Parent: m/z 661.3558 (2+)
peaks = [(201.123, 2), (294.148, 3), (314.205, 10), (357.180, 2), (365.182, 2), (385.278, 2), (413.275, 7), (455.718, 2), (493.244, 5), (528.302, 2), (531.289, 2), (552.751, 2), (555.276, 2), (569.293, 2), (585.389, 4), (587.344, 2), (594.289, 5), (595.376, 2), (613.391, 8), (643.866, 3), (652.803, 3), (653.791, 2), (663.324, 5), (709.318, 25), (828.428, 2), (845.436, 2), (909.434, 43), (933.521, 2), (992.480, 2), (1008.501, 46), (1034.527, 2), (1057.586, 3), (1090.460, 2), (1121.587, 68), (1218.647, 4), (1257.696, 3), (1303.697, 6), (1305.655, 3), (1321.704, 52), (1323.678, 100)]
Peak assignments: y9 1121.587 | p 1321.704 | y8 1008.501 | y7 909.434 | y6 709.318 | b3 314.205 | b5 613.391 | b4 413.275 | y5 594.289 | y4 493.244 | y9-CH4SO 1057.586 | y2 294.148 | b5-H2O 595.376 | internal LVK[Lactyl]D 528.302 | y3 365.182 | b2 201.123 | y7-CH4SO 845.436 | a4 385.278
Call: SILVK[Lactyl]DTQAM[Oxidation]K (confidence 0.90)
Modifications: lactylation on K5 and oxidation on M10 | Calculated monoisotopic mass: 1320.6959 Da | Explained intensity: 65% | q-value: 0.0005

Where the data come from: The sample analysed here came from Mus musculus. Sample conditions: material: kidney. The sample was digested using trypsin. Instrument of acquisition: timsTOF Pro. Fragments with a clear isotope pattern were recalculated as singly charged ions.